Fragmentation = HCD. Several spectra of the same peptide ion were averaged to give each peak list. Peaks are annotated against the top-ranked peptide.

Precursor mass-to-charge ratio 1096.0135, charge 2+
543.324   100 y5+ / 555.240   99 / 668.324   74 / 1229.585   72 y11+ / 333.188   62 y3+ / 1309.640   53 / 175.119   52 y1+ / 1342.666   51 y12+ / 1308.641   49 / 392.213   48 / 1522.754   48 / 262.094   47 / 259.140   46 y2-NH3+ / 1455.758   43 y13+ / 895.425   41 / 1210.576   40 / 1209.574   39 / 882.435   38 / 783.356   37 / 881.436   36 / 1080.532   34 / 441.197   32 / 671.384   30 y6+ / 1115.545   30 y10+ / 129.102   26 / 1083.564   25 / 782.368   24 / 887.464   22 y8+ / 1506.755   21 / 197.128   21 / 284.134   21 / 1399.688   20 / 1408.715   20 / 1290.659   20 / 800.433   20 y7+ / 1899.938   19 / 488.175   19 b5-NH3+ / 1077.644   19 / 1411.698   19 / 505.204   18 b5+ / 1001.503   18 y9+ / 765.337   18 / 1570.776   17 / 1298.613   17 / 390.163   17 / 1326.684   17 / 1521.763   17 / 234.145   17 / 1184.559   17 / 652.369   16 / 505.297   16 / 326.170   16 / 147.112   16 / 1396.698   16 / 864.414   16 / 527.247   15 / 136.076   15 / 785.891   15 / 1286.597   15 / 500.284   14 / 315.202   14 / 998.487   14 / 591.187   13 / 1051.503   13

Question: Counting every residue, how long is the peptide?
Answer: 20 residues long.

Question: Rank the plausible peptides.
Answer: FDGNAC[Nitrosyl]VLLNNNSEQPIGTR
Confidence: almost certain

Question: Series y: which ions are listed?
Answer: y1, y3, y5, y6, y7, y8, y9, y10, y11, y12 and y13.

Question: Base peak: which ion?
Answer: At m/z 543.324: y5+, corresponding to the last 5 residues (PIGTR), charge 1+.

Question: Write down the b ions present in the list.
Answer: b5.

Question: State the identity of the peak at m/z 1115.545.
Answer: Assignment for m/z 1115.545: y10+, i.e. the last 10 residues (NNSEQPIGTR), charge 1+.